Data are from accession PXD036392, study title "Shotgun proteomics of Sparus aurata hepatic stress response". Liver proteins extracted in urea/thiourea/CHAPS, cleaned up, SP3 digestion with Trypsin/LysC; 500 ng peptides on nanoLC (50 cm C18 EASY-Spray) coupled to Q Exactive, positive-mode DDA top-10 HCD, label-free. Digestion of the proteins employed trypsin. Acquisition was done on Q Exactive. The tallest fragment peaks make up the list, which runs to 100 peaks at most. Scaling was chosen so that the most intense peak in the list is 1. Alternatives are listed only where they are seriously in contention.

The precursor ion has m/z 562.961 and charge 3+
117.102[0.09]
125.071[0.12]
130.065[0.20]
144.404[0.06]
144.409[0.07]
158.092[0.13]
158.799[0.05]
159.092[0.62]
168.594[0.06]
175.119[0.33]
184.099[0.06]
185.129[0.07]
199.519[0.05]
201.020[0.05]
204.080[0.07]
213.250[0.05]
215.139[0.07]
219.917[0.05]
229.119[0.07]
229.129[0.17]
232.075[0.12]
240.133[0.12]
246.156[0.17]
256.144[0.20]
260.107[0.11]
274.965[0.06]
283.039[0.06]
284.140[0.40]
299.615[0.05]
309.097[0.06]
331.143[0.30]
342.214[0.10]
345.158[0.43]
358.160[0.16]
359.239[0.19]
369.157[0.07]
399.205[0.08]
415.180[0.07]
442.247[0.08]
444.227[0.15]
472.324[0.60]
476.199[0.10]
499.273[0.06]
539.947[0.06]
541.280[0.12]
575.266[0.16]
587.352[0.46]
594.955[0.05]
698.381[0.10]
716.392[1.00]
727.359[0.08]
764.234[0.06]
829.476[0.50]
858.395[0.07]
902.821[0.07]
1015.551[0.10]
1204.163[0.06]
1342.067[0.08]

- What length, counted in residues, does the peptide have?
  Its length is 14 residues.

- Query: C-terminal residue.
  Arginine, R.

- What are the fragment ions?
  175.12 → y1
246.16 → y2
359.24 → y3
472.32 → y4
587.35 → y5
716.39 → y6
829.48 → y7
1015.55 → y8
260.11 → b2
331.14 → b3
444.23 → b4
575.27 → b5
858.40 → b7
158.09 → y1-NH3
229.13 → y2-NH3
342.21 → y3-NH3
698.38 → y6-H2O
499.27 → y8-H2O++
185.13 → int. AL
204.08 → int. C[+57.0215]A-CO
229.12 → int. DI
232.08 → int. C[+57.0215]A
256.14 → int. PW-CO
284.14 → int. PW
345.16 → int. C[+57.0215]AL
358.16 → int. IED
415.18 → int. MPW
476.20 → int. C[+57.0215]ALM
159.09 → imm. W

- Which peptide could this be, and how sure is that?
  VC[+57.0215]ALMPWIEDILAR
Probability correct: 99%

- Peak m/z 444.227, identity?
  The signal at m/z 444.227 is annotated b4: the first 4 residues (VCAL), charge 1+.

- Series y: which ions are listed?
  y1, y2, y3, y4, y5, y6, y7 and y8.

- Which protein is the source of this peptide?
  trypsin (LOC115566650, A0A671WIX1), residues 232 to 245.